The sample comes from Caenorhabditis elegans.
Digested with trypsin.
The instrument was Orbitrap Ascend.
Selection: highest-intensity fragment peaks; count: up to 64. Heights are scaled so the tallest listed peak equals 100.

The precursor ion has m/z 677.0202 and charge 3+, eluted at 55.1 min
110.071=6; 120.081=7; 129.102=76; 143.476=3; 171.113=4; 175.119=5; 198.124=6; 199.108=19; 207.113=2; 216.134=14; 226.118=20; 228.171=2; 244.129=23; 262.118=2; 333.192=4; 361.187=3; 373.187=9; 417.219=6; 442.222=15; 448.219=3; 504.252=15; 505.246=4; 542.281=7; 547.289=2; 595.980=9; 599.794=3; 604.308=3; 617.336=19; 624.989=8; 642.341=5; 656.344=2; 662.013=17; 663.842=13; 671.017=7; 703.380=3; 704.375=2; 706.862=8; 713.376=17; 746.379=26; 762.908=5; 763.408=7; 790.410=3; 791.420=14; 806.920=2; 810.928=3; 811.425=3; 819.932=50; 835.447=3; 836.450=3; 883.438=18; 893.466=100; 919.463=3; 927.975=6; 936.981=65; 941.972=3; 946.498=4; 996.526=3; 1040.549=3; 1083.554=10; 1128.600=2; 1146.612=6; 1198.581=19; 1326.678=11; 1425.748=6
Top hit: (+57.02)-VSFGGVVKDSLHELSGGQR
Assignment confidence: more likely than not
Precursor neutral mass: 2028.039 Da
What each peak is: 110.071 immonium H | 120.081 immonium F | 129.102 a1 | 175.119 y1 | 216.134 a2 | 226.118 b2-18 | 228.171 int. VK | 244.129 b2 | 262.118 int. FGG | 361.187 int. FGGV | 373.187 b3-18 | 417.219 y4 | 442.222 y8^2+ | 448.219 b4 | 504.252 y5 | 542.281 y10^2+ | 595.980 y17^3+ | 599.794 y11^2+ | 604.308 b6 | 617.336 y6 | 624.989 y18^3+ | 642.341 b12^2+ | 663.842 y12^2+ | 671.017 prec-18^3+ | 703.380 b7 | 704.375 y13-18^2+ | 706.862 b13^2+ | 713.376 y13^2+ | 746.379 y7 | 762.908 y14^2+ | 763.408 b14^2+ | 791.420 y15^2+ | 806.920 b15^2+ | 810.928 y16-18^2+ | 811.425 y16-17^2+ | 819.932 y16^2+ | 883.438 y8 | 893.466 y17^2+ | 919.463 b18-17^2+ | 927.975 b18^2+ | 936.981 y18^2+ | 946.498 b9 | 996.526 y9 | 1083.554 y10 | 1128.600 b11-18 | 1146.612 b11 | 1198.581 y11 | 1326.678 y12 | 1425.748 y13